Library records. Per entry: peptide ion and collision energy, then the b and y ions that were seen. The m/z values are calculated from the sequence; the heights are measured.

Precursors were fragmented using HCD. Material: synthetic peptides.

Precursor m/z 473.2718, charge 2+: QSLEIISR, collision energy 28
175.12 [12] y1+
216.10 [16] b2+
262.15 [48] y2+
329.18 [5] b3+
365.73 [5] y6++
375.24 [93] y3+
458.22 [3] b4+
488.32 [100] y4+
571.31 [8] b5+
617.36 [76] y5+
684.39 [47] b6+
730.45 [58] y6+
817.48 [25] y7+

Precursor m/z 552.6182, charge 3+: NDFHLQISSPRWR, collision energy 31
175.12 [4] y1+
230.08 [24] b2+
307.68 [1] y4++
351.20 [3] y5++
361.20 [2] y2+
377.15 [8] b3+
394.71 [6] y6++
451.25 [8] y7++
514.20 [10] b4+
515.28 [49] y8++
571.83 [100] y9++
627.29 [4] b5+
640.35 [89] y10++
713.89 [39] y11++
741.37 [1] b12++
755.35 [3] b6+
771.40 [13] y12++
788.42 [3] y6+
901.50 [1] y7+
1029.56 [2] y8+

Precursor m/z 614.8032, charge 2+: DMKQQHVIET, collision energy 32
120.07 [19] y1+
247.07 [8] b2+
249.11 [15] y2+
384.68 [100] b6++
434.21 [67] b7++
490.75 [25] b8++
491.77 [6] y8++
503.23 [10] b4+
555.27 [22] b9++
557.29 [5] y9++
598.32 [10] y5+
631.29 [17] b5+
768.35 [64] b6+
854.44 [5] y7+
867.41 [52] b7+
980.50 [22] b8+
982.53 [12] y8+

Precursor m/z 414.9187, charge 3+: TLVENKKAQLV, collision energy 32
118.09 [44] y1+
215.14 [100] b2+
231.17 [28] y2+
314.21 [5] b3+
400.75 [20] y7++
465.27 [23] y8++
506.79 [6] b9++
514.81 [53] y9++
558.36 [15] y5+
571.35 [22] y10++
686.46 [11] y6+
800.50 [26] y7+
884.52 [3] b8+
929.54 [17] y8+

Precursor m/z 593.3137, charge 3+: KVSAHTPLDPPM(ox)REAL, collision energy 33
132.10 [12] y1+
203.14 [3] y2+
228.17 [5] b2+
262.15 [13] b5++
312.68 [15] b6++
315.20 [2] b3+
361.20 [6] b7++
366.69 [17] y6++
386.24 [5] b4+
415.22 [100] y7++
417.75 [12] b8++
472.73 [2] y8++
475.26 [38] b9++
488.28 [4] y4+
523.30 [18] b5+
523.79 [2] b10++
572.31 [3] b11++
577.80 [8] y10++
624.35 [25] b6+
635.32 [6] y5+
732.37 [38] y6+
775.89 [2] y14++
825.42 [2] y15++
829.42 [98] y7+
834.48 [4] b8+
944.45 [8] y8+
949.51 [18] b9+
1057.53 [4] y9+
1154.59 [4] y10+

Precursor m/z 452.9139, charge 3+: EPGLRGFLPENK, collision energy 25
147.11 [1] y1+
227.10 [3] b2+
244.13 [34] y4++
261.16 [15] y2+
300.67 [3] y5++
379.20 [1] b7++
390.20 [4] y3+
480.77 [5] y8++
487.25 [100] y4+
537.31 [2] y9++
565.82 [19] y10++
600.34 [9] y5+
614.35 [3] y11++
804.43 [1] y7+
870.48 [1] b8+

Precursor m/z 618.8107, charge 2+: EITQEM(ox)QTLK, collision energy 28
147.11 [30] y1+
243.13 [35] b2+
260.20 [17] y2+
344.18 [7] b3+
361.24 [18] y3+
447.22 [17] y7++
489.30 [14] y4+
497.75 [82] y8++
554.29 [2] y9++
601.28 [13] b5+
636.34 [40] y5+
765.38 [99] y6+
893.44 [43] y7+
994.49 [100] y8+

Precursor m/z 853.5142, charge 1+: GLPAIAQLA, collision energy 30
171.11 [5] b2+
203.14 [5] y2+
268.17 [33] b3+
331.20 [8] y3+
339.20 [100] b4+
402.23 [5] y4+
452.29 [61] b5+
515.32 [2] y5+
523.32 [34] b6+
651.38 [39] b7+
683.41 [33] y7+
764.47 [17] b8+

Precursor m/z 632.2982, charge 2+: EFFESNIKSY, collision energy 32
182.08 [61] y1+
269.11 [58] y2+
277.12 [100] b2+
397.21 [88] y3+
424.19 [8] b3+
494.24 [4] y8++
510.29 [16] y4+
553.23 [3] b4+
567.78 [2] y9++
624.34 [15] y5+
711.37 [58] y6+
754.30 [2] b6+
840.41 [35] y7+
867.39 [3] b7+
987.48 [40] y8+
1082.52 [5] b9+